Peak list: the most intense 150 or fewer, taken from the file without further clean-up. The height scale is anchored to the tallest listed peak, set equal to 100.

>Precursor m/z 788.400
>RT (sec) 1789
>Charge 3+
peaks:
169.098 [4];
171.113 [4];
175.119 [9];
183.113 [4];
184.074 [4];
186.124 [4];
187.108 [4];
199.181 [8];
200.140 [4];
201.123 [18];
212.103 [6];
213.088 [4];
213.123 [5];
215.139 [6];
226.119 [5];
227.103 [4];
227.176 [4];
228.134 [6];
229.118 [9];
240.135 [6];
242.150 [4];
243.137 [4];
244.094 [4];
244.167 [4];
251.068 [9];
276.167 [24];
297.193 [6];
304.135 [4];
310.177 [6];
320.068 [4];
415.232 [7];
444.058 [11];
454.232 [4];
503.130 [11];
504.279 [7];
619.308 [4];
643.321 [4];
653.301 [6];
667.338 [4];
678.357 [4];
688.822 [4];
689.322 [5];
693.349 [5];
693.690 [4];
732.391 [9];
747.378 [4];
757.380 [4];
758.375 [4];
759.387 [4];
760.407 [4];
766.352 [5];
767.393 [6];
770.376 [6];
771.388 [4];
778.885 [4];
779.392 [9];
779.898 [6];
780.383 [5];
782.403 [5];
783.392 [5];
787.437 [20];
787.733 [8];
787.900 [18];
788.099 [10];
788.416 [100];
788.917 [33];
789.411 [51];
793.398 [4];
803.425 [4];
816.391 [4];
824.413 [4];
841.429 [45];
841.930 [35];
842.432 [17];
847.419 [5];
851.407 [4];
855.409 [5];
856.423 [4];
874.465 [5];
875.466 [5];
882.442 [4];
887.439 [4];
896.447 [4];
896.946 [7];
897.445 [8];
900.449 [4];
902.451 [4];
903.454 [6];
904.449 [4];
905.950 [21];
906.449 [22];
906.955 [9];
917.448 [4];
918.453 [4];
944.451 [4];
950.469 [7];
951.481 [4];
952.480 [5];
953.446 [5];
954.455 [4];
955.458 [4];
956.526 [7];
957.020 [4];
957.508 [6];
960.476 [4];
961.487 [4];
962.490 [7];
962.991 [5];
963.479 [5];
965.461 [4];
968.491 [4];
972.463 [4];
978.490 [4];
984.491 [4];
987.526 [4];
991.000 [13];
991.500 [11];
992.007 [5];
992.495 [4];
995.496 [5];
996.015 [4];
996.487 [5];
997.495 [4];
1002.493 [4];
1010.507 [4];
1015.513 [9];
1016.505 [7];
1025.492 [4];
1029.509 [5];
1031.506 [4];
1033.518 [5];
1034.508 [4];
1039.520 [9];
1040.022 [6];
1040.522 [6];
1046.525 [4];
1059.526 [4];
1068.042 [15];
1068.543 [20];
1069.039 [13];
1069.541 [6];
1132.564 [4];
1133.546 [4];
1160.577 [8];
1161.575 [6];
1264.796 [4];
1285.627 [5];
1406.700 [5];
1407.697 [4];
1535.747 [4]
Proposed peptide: VEGPGIEPGVRAGEPADIDIDTR
Match confidence: secure, 99%
Modified residues: none; Calculated mass: 2362.1765 Da; Share of listed intensity explained: 36%; Cleavages seen: 16 of 22; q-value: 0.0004; Observed mass: 2362.178 Da; Order not shown by the fragments: G9-E14, I20-D21
Assigned peaks:
175.119  y1
276.167  y2
504.279  y4
619.308  y5
732.391  y6
847.419  y7
918.453  y8
1015.513  y9
841.429  y16^2+
905.950  y17^2+
962.490  y18^2+
991.000  y19^2+
1039.520  y20^2+
1068.042  y21^2+
1132.564  y22^2+
229.118  b2
779.392  b8
816.391  b17^2+
900.449  y8-H2O
896.946  y17-H2O^2+
897.445  y17-NH3^2+
1059.526  y21-NH3^2+
978.490  b20-NH3^2+
201.123  a2
782.403  parent-H2O^3+
212.103  int. GPG
841.930  y16^2+ isotope
842.432  y16^2+ 2nd isotope
906.449  y17^2+ isotope
906.955  y17^2+ 2nd isotope
962.991  y18^2+ isotope
991.500  y19^2+ isotope
992.007  y19^2+ 2nd isotope
1040.022  y20^2+ isotope
1040.522  y20^2+ 2nd isotope
1068.543  y21^2+ isotope
1069.039  y21^2+ 2nd isotope
1069.541  y21^2+ 3rd isotope

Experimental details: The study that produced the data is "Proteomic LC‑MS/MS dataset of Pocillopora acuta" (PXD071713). The material is from Pocillopora acuta. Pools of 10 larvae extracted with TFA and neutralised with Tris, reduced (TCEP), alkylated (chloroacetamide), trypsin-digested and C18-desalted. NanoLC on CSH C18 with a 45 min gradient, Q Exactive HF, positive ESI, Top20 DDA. Sample conditions: material: whole larvae (pool of 10); time: planula larva. The peptides result from digestion with trypsin. Spectra were recorded on Q Exactive HF using HCD fragmentation.